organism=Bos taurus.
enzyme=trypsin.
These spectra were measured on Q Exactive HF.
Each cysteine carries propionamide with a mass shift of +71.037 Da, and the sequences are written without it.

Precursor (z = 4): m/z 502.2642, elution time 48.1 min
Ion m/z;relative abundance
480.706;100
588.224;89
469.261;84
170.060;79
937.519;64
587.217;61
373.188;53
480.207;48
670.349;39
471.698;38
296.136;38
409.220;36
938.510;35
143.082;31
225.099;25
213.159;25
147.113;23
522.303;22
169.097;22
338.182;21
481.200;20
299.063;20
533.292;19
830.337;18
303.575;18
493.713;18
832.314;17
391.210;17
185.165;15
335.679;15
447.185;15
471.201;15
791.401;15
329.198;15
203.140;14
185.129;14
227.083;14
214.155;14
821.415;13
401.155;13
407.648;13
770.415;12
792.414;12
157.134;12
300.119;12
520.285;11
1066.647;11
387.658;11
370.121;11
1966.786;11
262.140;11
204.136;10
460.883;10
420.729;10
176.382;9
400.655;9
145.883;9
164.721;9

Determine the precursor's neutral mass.
2005.028 Da; that is (m/z − 1.00728) times 4.

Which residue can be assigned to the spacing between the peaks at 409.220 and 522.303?
They sit 113.083 apart, and that matches leucine or isoleucine (L/I) (residue mass 113.084).

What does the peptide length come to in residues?
19 residues in total.

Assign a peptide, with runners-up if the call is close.
LASHLPSDFTPAVHASLDK
Confidence: high

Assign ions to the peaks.
147.113: y1
157.134: a2
185.129: b2
262.140: y2
296.136: int. ASH
300.119: int. PSD
335.679: y6++
338.182: int. SHL
391.210: b4-H2O
409.220: b4
420.729: y8++
447.185: int. PSDF
469.261: y9++
522.303: b5
533.292: y5
670.349: y6
821.415: b8
937.519: y9

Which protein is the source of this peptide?
Hemoglobin subunit alpha (HBA, P01966), residues 110 to 128 (shared; other genes: 1).

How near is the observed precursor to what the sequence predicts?
That is an error of +0.4 ppm, since the calculated m/z is 502.2640.

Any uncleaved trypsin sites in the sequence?
There are none.